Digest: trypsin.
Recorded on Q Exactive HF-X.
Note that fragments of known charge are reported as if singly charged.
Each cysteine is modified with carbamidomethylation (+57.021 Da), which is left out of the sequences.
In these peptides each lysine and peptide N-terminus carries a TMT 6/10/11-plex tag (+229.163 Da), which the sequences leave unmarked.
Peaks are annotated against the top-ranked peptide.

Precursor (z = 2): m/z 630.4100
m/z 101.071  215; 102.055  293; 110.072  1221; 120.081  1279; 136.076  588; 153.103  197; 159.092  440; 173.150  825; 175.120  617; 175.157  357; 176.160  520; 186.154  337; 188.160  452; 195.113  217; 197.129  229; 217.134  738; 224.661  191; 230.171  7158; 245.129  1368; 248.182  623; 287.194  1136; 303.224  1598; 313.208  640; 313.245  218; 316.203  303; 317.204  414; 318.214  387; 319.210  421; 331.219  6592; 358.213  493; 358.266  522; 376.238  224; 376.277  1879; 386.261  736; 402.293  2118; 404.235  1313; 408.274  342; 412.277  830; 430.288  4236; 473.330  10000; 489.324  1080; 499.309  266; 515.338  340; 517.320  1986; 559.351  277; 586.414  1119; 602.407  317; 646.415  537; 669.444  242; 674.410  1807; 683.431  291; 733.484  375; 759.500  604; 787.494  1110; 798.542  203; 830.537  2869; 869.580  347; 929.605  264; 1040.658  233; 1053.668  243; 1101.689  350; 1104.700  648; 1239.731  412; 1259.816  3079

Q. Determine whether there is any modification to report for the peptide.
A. Nope.

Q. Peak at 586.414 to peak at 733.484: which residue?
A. Observed difference: 147.070. Matching residue: phenylalanine (F). Residue mass: 147.068.

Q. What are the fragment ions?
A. [(473.330, "y2"), (230.171, "tag ion"), (331.219, "b1"), (430.288, "b2"), (1259.816, "precursor"), (830.537, "y5"), (402.293, "a2"), (376.277, "y1"), (674.410, "b4"), (303.224, "a1"), (245.129, "int(PF)"), (120.081, "immonium F"), (586.414, "y3"), (787.494, "b5"), (412.277, "b2-18"), (217.134, "int(PF-28)"), (759.500, "a5"), (646.415, "a4"), (358.266, "y1-18"), (358.213, "int(PFL)"), (733.484, "y4"), (929.605, "y6"), (197.129, "int(VP)")]

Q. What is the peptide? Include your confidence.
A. TVPFLPK
Confidence: 99%

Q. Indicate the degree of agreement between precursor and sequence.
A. Since the calculated m/z is 630.4100, the error works out to 0.0 ppm.

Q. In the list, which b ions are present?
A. b1, b2, b4 and b5.